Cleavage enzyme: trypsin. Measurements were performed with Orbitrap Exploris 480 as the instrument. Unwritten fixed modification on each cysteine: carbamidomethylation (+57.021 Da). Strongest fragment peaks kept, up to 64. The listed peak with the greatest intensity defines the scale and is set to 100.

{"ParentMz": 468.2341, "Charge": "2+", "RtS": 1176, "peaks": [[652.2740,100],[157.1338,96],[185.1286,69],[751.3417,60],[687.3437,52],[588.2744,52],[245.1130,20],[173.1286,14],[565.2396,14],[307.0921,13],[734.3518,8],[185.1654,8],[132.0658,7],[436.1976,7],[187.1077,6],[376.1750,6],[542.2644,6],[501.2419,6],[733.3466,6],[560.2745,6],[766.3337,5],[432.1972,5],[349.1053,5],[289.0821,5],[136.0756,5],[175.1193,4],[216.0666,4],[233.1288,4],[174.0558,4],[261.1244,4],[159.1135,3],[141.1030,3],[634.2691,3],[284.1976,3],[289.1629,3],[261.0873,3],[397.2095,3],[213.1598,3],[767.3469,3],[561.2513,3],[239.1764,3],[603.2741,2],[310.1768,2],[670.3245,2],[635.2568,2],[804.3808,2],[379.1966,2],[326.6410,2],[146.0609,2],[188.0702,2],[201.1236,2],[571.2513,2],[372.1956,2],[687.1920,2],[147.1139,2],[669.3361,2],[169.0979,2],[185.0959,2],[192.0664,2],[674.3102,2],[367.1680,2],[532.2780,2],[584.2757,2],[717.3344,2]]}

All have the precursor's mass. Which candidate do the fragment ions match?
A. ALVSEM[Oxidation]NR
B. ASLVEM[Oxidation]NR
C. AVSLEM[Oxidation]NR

Answer: A

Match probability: 0.99
Fragment matches: 157.1338 a2+ | 159.1135 internal-VS-CO | 169.0979 internal-VS-H2O | 175.1193 y1+ | 185.1286 b2+ | 185.1654 internal-LV-CO | 187.1077 internal-VS | 213.1598 internal-LV | 284.1976 b3+ | 289.1629 y2+ | 326.6410 y5++ | 367.1680 y6-H2O++ | 376.1750 y6++ | 436.1976 y3+ | 501.2419 y4-CH4SO+ | 565.2396 y4+ | 588.2744 y5-CH4SO+ | 634.2691 y5-H2O+ | 652.2740 y5+ | 687.3437 y6-CH4SO+ | 751.3417 y6+